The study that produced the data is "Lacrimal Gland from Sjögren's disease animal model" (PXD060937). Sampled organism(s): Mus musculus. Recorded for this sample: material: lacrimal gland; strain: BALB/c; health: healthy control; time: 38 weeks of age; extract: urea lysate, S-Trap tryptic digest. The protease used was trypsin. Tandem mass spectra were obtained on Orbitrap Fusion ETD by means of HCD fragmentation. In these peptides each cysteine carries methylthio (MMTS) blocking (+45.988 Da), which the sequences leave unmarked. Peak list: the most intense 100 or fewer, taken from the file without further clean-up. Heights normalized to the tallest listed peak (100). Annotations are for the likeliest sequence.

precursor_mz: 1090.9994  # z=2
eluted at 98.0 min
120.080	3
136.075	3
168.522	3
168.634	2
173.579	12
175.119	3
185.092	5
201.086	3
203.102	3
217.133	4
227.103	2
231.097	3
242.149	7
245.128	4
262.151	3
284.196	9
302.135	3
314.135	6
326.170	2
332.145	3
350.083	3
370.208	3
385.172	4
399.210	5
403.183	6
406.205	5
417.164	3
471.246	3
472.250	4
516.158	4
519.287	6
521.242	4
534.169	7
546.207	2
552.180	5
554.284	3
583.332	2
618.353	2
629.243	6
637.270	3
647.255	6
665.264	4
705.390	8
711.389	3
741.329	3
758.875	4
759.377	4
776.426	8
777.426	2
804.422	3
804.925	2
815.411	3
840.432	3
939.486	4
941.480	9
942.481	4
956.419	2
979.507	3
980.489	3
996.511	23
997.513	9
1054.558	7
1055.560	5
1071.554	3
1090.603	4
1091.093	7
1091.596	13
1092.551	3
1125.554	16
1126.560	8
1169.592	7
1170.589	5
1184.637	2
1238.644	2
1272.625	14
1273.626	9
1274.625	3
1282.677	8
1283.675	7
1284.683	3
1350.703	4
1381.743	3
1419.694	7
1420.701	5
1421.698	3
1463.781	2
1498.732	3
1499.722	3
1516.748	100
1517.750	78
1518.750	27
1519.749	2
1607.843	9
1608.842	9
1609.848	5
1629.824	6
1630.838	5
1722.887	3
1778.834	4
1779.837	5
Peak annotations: 175.119 -> y1, 262.151 -> y2, 406.205 -> y4, 519.287 -> y5, 618.353 -> y6, 705.390 -> y7, 776.426 -> y8, 939.486 -> y9, 996.511 -> y10, 1125.554 -> y11, 1272.625 -> y12, 1419.694 -> y13, 1516.748 -> y14, 758.875 -> y14++, 1629.824 -> y15, 815.411 -> y15++, 1778.834 -> y16, 203.102 -> b2, 332.145 -> b3, 403.183 -> b4, 552.180 -> b5, 665.264 -> b6, 245.128 -> y2-NH3, 1498.732 -> y14-H2O, 1499.722 -> y14-NH3, 185.092 -> b2-H2O, 314.135 -> b3-H2O, 385.172 -> b4-H2O, 534.169 -> b5-H2O, 647.255 -> b6-H2O, 637.270 -> a6, 201.086 -> int. EA, 231.097 -> int. TE, 302.135 -> int. TEA, 350.083 -> int. EAC, 521.242 -> int. PFFE, 741.329 -> int. PFFEGY, 120.080 -> imm. F, 136.075 -> imm. Y, 759.377 -> y14++ 13C, 777.426 -> y8 13C, 997.513 -> y10 13C, 1126.560 -> y11 13C, 1273.626 -> y12 13C, 1274.625 -> y12 13C2, 1420.701 -> y13 13C, 1421.698 -> y13 13C2, 1517.750 -> y14 13C, 1518.750 -> y14 13C2, 1519.749 -> y14 13C3, 1630.838 -> y15 13C, 1779.837 -> y16 13C
Putative peptide: TTEACLPFFEGYASVLSGSR - 99%
Chemical formula: C96H145N23O31S2
Intensity explained: 68%
Bonds covered: 17 of 19
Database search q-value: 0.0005
Protein match: Secretoglobin family 2B member 20 (Scgb2b20, Q9JI02)
Organism: Mus musculus
Specificity: one end was not made by the enzyme
Order taken from the database: S17-G18